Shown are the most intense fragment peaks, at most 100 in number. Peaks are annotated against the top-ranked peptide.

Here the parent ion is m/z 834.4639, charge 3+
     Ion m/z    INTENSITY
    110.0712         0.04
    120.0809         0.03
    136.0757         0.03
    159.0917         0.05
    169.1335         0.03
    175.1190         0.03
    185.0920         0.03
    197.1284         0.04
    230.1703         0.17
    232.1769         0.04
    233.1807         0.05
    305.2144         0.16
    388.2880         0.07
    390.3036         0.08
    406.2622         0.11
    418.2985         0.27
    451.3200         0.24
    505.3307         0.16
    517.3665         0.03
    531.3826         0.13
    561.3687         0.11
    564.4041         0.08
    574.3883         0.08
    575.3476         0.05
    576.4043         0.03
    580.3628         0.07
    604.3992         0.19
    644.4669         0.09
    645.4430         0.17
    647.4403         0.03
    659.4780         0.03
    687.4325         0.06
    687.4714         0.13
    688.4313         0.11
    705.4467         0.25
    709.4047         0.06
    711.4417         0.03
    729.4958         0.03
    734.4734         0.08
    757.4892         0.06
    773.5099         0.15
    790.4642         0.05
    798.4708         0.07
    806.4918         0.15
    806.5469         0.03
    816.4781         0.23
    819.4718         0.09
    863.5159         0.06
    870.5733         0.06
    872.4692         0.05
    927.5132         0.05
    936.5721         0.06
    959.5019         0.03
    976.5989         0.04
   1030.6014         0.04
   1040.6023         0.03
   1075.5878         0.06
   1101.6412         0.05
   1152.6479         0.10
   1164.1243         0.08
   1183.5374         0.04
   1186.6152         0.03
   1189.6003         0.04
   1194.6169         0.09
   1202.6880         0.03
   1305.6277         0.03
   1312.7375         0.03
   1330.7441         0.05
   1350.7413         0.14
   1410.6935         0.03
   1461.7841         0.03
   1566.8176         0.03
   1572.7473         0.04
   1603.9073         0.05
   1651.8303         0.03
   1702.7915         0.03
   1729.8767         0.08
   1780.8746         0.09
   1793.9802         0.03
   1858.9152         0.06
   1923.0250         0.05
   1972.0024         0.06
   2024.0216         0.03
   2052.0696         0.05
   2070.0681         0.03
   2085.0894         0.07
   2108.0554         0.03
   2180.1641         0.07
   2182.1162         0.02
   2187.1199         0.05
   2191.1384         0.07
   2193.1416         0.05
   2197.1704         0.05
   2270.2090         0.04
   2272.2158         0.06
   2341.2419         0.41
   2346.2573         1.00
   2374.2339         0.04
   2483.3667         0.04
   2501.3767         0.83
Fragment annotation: cleaved tag = 305.2144; y1 = 451.3200; b3 = 561.3687; y2 = 564.4041; y3-CH4SO = 647.4403; y3 = 711.4417; a5 = 729.4958; y4-CH4SO = 734.4734; b5 = 757.4892; y4 = 798.4708; y5-CH4SO = 863.5159; b6 = 870.5733; y5 = 927.5132; y6-CH4SO = 976.5989; b7 = 1030.6014; y6 = 1040.6023; b8 = 1101.6412; b9 = 1202.6880; b10-H2O = 1312.7375; b10 = 1330.7441; b11 = 1461.7841; precursor = 2501.3767
Suggested sequence: AGK[TMTpro]PVIC[Carbamidomethyl]ATQMLESM[Oxidation]IK[TMTpro] (confidence 90%)
Mods: a TMTpro tag on K3, carbamidomethylation on C7, oxidation on M15 and a TMTpro tag on K17
Formula: C96[13C]14H191N23[15N]4O31S3
Mass error: -0.6 ppm
Bonds covered: 13 of 16
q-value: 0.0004
Measured neutral mass: 2500.370 Da
Residues the ladder does not order: A1-K3, P4-V5

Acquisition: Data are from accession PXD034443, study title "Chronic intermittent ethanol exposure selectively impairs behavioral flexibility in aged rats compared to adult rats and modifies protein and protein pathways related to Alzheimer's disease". This sample is of Rattus norvegicus origin. Experimental condition: material: hippocampus; time: young adult (8 weeks old at start); tmt mix: ethanol gavage and water gavage rats; fraction: 8. Proteolytic enzyme: trypsin. Note that the instrument was Q Exactive HF.